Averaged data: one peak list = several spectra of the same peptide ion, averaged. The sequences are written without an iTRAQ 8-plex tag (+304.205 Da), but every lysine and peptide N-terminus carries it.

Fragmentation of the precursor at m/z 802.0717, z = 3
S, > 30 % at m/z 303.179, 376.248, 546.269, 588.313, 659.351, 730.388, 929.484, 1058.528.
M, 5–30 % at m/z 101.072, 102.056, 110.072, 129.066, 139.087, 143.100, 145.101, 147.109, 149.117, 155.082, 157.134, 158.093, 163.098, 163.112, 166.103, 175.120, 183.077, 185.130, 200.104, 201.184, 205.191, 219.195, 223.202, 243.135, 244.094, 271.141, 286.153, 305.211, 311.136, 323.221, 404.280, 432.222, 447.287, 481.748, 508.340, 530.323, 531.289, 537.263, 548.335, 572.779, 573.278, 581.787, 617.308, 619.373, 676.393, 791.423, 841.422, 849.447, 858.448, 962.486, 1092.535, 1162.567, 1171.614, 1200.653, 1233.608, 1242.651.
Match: AATAGN(+0.98)GNEAAIEAQAAGVEQR
Estimated confidence: 98%
Monoisotopic mass: 2403.1933 Da
Matched intensity: 63%
Cleavages seen: 19 of 21
Protein's organism: Escherichia coli
Annotation:
  175.12 y1
  303.18 y2
  432.22 y3
  531.29 y4
  588.31 y5
  659.35 y6
  730.39 y7
  858.45 y8
  929.48 y9
  1058.53 y10
  1171.61 y11
  1242.65 y12
  376.25 b1
  447.29 b2
  548.34 b3
  619.37 b4
  676.39 b5
  791.42 b6
  962.49 b8
  1162.57 b10
  1233.61 b11
  158.09 y1-NH3
  286.15 y2-NH3
  841.42 y8-NH3
  530.32 b3-H2O
  129.07 int AG
  157.13 int AI-CO
  185.13 int AI
  200.10 int AQ
  243.14 int IE
  244.09 int NE
  271.14 int AQA
  101.07 imm Q
  102.06 imm E
  305.21 tag ion

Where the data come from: The sample was prepared from Escherichia coli. Fragmentation type: HCD.